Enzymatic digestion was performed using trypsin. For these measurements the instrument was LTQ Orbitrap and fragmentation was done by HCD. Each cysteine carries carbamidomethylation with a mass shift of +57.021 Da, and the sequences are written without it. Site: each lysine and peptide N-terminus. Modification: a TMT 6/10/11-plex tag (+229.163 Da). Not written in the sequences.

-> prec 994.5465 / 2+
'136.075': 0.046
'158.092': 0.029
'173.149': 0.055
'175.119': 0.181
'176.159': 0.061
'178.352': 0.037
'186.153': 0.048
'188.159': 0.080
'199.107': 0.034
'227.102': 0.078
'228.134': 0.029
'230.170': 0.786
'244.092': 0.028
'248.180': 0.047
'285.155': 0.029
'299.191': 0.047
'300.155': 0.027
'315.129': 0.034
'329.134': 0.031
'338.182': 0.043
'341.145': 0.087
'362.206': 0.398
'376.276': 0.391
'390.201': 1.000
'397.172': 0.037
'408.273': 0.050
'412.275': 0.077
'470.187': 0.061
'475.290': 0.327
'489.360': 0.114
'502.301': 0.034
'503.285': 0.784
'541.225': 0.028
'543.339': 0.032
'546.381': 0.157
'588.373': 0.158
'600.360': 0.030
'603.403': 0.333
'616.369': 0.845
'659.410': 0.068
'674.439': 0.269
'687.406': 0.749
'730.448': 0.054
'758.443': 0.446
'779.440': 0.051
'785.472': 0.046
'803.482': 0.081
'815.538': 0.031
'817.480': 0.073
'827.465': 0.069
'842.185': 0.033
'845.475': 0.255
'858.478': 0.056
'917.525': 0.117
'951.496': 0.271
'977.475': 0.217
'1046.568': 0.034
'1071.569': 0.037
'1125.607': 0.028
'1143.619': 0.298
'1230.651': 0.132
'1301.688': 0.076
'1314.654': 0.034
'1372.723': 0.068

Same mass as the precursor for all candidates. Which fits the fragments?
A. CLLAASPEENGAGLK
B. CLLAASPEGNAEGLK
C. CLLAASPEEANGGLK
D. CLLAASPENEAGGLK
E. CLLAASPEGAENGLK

D.

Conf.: 0.99
Matched peaks:
y1 376.276
y2 489.360
y3 546.381
y4 603.403
y5 674.439
y6 803.482
y7 917.525
y8 1046.568
y9 1143.619
y10 1230.651
y11 1301.688
y12 1372.723
b1 390.201
b2 503.285
b3 616.369
b4 687.406
b5 758.443
b6 845.475
b8 1071.569
b10 1314.654
y6-H2O 785.472
y9-H2O 1125.607
b6-H2O 827.465
a1 362.206
a2 475.290
a3 588.373
a4 659.410
a5 730.448
a6 817.480
int. PE-CO 199.107
int. PE 227.102
int. GGL 228.134
int. EN 244.092
int. NEA 315.129
int. PEN 341.145
int. PENE 470.187
int. PENEA 541.225
cleaved tag 230.170